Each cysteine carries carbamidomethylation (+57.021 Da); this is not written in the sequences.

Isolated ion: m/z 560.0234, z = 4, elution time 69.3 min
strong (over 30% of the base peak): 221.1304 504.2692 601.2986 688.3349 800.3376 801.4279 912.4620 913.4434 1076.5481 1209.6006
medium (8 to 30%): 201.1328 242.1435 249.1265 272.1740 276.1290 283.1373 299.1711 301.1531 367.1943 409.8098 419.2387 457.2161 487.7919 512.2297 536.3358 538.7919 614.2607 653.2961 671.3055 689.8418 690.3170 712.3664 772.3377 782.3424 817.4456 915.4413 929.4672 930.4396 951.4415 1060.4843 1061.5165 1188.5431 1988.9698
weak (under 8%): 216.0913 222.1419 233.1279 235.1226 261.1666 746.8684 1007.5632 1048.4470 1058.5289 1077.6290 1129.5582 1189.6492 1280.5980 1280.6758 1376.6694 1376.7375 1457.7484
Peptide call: TFPYHSEWIFQLSPHGYK, 0.90
Modifications: none | Chemical formula: C109H145N25O27 | Bond coverage: 8 of 17 | Observed mass: 2236.064 Da | Order not shown by the fragments: T1-F2, P3-W8, P14-H15, G16-K18
Matched peaks:
ion	m/z
y3	367.1943
y5	601.2986
y5++	301.1531
y6	688.3349
y7	801.4279
y8	929.4672
y9	1076.5481
y10	1189.6492
y16	1988.9698
b2	249.1265
b8	1048.4470
y6-NH3	671.3055
y8-NH3	912.4620
y9-H2O	1058.5289
a2	221.1304
int PYHSEW	800.3376

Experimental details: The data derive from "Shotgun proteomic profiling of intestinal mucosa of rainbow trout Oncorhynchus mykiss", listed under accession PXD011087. The sample was obtained from Oncorhynchus mykiss. Experimental condition: material: posterior intestinal mucosa; treatment: Yersinia ruckeri biotype 2 (A7959-11) bath exposure; time: 3 days post exposure; extract: FASP tryptic digest. The peptides result from digestion with trypsin. Run on TripleTOF 5600.